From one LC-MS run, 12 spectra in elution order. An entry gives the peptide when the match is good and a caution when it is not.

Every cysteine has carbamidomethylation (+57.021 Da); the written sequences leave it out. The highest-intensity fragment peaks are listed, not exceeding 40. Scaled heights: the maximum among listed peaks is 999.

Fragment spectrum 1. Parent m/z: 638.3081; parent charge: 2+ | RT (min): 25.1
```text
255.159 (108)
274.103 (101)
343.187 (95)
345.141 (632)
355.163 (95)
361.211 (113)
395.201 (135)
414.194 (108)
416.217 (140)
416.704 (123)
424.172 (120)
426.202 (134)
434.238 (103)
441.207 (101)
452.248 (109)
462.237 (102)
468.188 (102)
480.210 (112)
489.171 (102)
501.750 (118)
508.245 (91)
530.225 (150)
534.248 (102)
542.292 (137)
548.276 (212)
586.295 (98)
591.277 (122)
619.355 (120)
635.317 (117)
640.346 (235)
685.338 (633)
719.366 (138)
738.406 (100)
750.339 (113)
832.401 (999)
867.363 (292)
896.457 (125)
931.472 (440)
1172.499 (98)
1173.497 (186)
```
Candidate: DSAAVFHNASTR
Assignment confidence: 99%
Not ruled out: none close
Calculated monoisotopic mass: 1274.6004 Da
Residues the ladder does not order: D1-A3, A9-R12
Fragment assignments: 274.103 b(3) | 345.141 b(4) | 416.217 y(4)-H2O | 416.704 y(7)++ | 426.202 b(5)-H2O | 434.238 y(4) | 501.750 y(9)++ | 548.276 y(5) | 591.277 b(6) | 685.338 y(6) | 832.401 y(7) | 931.472 y(8)

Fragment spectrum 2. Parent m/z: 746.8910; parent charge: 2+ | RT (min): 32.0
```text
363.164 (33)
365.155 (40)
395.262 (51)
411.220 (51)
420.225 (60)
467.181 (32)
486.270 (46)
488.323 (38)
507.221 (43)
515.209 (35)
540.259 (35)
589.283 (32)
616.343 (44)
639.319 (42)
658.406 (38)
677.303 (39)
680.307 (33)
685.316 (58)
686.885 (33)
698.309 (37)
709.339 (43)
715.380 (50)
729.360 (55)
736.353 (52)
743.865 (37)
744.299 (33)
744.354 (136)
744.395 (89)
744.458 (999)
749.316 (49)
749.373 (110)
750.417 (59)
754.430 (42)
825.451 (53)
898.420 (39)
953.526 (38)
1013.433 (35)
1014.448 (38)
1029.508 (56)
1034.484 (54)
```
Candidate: RNLAGEIAQEYTK
Assignment confidence: 45%
Not ruled out: something unlisted - 55%
Fragment assignments: 411.220 y(3) | 540.259 y(4) | 754.430 b(7) | 825.451 b(8) | 953.526 b(9)

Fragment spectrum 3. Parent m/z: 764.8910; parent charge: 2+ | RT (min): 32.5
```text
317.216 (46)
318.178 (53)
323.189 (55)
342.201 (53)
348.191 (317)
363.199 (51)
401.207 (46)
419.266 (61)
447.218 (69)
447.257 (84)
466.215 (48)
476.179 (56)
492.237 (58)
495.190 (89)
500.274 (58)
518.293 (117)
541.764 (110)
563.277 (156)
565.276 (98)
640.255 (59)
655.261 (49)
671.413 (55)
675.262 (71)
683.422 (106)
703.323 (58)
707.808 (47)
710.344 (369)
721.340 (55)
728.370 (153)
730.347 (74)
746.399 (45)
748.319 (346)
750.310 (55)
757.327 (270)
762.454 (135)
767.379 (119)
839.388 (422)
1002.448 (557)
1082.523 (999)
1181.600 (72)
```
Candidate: SLFVPEQGGGNQPAK
Assignment confidence: 60%
Not ruled out: something unlisted - 40%
Fragment assignments: 348.191 b(3) | 419.266 a(4) | 447.257 b(4) | 541.764 y(11)++ | 728.370 y(8) | 839.388 y(9)-NH3 | 1082.523 y(11) | 1181.600 y(12)

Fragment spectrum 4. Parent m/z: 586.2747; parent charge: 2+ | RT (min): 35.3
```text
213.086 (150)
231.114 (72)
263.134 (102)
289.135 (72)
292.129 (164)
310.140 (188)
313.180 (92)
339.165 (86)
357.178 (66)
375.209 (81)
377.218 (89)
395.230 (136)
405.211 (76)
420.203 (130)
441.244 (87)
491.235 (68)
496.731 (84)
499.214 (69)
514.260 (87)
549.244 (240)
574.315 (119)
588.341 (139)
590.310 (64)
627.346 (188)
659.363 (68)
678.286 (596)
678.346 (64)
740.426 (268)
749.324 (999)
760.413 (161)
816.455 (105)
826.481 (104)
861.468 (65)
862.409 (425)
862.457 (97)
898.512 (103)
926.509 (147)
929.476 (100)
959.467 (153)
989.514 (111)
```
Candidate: (+26)-EGPLAEENMR
Assignment confidence: 85%
Not ruled out: something unlisted - 15%
Calculated monoisotopic mass: 1170.5339 Da
Residues the ladder does not order: E1-G2, N8-R10
Fragment assignments: 213.086 b(2) | 289.135 y(2)-NH3 | 292.129 b(3)-H2O | 310.140 b(3) | 405.211 b(4)-H2O | 420.203 y(3) | 549.244 y(4) | 678.286 y(5) | 749.324 y(6) | 862.409 y(7) | 959.467 y(8)

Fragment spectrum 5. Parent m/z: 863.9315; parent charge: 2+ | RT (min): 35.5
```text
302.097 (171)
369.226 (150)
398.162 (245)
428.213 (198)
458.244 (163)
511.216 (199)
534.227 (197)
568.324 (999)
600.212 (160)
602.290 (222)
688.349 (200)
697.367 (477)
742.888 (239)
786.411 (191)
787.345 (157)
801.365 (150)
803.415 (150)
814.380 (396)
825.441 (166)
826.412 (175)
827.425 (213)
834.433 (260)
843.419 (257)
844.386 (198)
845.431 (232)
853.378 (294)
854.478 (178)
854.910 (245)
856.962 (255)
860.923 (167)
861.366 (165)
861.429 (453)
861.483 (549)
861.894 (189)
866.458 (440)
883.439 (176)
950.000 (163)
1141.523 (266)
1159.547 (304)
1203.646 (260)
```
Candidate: LMNVKEEWEPPQAR
Assignment confidence: 80%
Not ruled out: something unlisted - 20%
Fragment assignments: 458.244 b(4) | 568.324 y(5) | 697.367 y(6) | 826.412 b(7)-H2O | 854.910 precursor-H2O++ | 883.439 y(7) | 1141.523 y(9) | 1159.547 b(9)

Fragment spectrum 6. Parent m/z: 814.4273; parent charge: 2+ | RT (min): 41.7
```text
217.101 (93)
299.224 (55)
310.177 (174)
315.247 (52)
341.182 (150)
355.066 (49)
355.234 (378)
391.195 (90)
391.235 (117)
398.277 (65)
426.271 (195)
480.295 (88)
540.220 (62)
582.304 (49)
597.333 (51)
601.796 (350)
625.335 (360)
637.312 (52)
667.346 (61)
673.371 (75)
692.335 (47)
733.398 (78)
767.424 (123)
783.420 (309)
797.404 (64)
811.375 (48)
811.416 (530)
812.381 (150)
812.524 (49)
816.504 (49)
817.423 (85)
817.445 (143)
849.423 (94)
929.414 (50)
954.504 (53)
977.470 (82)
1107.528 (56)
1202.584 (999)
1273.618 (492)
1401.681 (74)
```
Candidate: LLQAPQEDSQMLVR
Assignment confidence: 45%
Not ruled out: LLQAPQEDSQMIVR - 45%
Mass alone cannot separate the I and L versions.
Fragment assignments (top candidate): 355.234 b(3) | 398.277 a(4) | 426.271 b(4) | 601.796 y(10)++ | 637.312 y(11)++ | 692.335 y(12)-H2O++ | 733.398 y(6) | 977.470 y(8) | 1202.584 y(10) | 1273.618 y(11) | 1401.681 y(12)

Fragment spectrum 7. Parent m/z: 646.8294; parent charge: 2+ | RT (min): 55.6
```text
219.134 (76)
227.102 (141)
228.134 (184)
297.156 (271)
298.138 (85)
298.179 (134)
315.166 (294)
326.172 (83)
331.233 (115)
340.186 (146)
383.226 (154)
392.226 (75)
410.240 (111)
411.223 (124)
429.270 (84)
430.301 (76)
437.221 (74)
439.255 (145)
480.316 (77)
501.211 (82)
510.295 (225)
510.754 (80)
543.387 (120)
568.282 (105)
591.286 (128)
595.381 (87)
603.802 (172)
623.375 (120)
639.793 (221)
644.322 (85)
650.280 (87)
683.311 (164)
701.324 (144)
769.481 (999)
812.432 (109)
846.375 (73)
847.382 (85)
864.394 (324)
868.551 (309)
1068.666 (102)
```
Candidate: HSEFISYPISL
Assignment confidence: 85%
Not ruled out: something unlisted - 15%
Calculated monoisotopic mass: 1291.6449 Da
Residues the ladder does not order: H1-F4, I5-S6, P8-I9, S10-L11
Fragment assignments: 219.134 y(2) | 429.270 y(4) | 501.211 b(4) | 683.311 b(6)-H2O | 701.324 b(6) | 846.375 b(7)-H2O | 864.394 b(7)

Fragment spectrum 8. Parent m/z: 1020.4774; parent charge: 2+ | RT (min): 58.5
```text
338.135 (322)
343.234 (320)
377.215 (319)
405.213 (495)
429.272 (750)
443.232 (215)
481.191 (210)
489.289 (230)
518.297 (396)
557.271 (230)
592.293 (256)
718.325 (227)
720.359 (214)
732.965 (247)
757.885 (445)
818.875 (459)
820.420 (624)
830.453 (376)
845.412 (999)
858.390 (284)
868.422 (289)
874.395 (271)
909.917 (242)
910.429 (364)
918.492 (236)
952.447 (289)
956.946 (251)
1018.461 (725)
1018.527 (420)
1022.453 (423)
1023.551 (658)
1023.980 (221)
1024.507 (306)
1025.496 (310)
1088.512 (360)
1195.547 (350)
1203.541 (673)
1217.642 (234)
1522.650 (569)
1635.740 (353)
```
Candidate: YGAIIGDFN(deam)GWSPTENAAR
Assignment confidence: 90%
Not ruled out: none close
Calculated monoisotopic mass: 2038.9385 Da
Residues the ladder does not order: Y1-G2, A3-I4, G6-F8, G10-W11, S12-R19
Fragment assignments: 405.213 b(4) | 518.297 b(5) | 845.412 y(8) | 910.429 y(17)++ | 952.447 b(9) | 1088.512 y(10) | 1195.547 b(11) | 1203.541 y(11) | 1522.650 y(14) | 1635.740 y(15)

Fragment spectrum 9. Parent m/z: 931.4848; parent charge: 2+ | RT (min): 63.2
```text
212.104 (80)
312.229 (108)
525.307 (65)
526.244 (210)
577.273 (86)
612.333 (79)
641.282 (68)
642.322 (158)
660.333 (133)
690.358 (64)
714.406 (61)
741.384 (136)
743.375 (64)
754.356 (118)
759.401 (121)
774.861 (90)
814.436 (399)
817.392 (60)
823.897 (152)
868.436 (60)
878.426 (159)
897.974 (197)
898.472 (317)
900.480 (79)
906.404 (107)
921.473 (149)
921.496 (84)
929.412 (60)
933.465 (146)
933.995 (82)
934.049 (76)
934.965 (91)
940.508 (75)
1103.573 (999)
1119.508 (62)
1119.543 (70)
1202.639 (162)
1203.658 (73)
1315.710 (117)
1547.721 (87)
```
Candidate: FSPNTLVPTIVSASWDK
Assignment confidence: 80%
Not ruled out: something unlisted - 20%
Fragment assignments: 212.104 int. PN | 642.322 b(6)-H2O | 660.333 b(6) | 741.384 b(7)-H2O | 759.401 b(7) | 814.436 y(15)++ | 1103.573 y(10) | 1202.639 y(11) | 1315.710 y(12)

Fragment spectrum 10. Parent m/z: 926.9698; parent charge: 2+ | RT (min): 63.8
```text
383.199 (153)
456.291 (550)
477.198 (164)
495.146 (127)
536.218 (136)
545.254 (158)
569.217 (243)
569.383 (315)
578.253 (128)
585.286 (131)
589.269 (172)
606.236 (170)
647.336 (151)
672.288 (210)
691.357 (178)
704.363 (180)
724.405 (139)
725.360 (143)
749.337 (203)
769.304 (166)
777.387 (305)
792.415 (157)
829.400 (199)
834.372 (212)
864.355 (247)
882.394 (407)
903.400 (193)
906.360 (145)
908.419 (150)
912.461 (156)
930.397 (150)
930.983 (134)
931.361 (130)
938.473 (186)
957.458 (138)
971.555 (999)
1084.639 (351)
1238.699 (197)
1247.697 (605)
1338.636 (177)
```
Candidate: EAFEEYIN(deam)STVLPALR
Assignment confidence: 80%
Not ruled out: something unlisted - 20%
Fragment assignments: 456.291 y(4) | 477.198 b(4) | 569.383 y(5) | 606.236 b(5) | 769.304 b(6) | 882.394 b(7) | 971.555 y(9) | 1084.639 y(10) | 1247.697 y(11)

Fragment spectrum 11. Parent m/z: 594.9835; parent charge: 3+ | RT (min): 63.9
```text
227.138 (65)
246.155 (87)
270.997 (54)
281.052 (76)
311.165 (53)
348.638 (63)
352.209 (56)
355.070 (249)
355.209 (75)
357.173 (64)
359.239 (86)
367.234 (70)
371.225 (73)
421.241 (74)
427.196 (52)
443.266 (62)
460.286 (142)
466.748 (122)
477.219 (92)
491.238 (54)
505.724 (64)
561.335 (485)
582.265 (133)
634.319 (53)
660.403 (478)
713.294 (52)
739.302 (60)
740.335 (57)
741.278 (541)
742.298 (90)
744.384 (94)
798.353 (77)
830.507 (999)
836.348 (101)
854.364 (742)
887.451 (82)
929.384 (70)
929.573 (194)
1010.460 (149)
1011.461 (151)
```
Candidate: N(deam)HNSTDALVGLVTTLAR
Assignment confidence: 75%
Not ruled out: NHN(deam)STDALVGLVTTLAR - 25%
The fragments leave the site open.
Fragment assignments (top candidate): 246.155 y(2) | 359.239 y(3) | 371.225 int. GLVT | 460.286 y(4) | 477.219 b(9)++ | 505.724 b(10)++ | 561.335 y(5) | 660.403 y(6) | 741.278 b(7) | 830.507 y(8) | 836.348 b(8)-H2O | 854.364 b(8) | 929.573 y(9) | 1010.460 b(10) | 1011.461 b(10) 13C

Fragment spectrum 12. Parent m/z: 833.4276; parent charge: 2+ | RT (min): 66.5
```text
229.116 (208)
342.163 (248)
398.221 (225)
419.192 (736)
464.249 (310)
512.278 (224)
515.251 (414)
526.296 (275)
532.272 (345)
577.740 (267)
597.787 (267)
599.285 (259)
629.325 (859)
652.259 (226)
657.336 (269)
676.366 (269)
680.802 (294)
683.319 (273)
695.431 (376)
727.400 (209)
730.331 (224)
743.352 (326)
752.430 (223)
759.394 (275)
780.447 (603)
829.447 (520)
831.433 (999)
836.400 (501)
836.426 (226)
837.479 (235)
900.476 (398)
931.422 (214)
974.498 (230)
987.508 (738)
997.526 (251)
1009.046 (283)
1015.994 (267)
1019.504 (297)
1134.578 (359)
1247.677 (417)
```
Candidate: (ac)-QTFLFSATVPEEVR
Assignment confidence: 90%
Not ruled out: none close
Calculated monoisotopic mass: 1664.8410 Da
Residues the ladder does not order: Q1-F3, T8-V9, E11-R14
Fragment assignments: 419.192 b(3) | 515.251 b(4)-NH3 | 532.272 b(4) | 629.325 y(5) | 829.447 y(7) | 900.476 y(8) | 987.508 y(9) | 1019.504 b(9)-H2O | 1134.578 b(10) | 1247.677 y(11)

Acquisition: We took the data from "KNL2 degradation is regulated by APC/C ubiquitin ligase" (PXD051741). Species sampled: Arabidopsis thaliana. The sample: extract: IgG bead affinity purification, in-gel tryptic digest. Proteolysis: trypsin. Note that the instrument was maXis.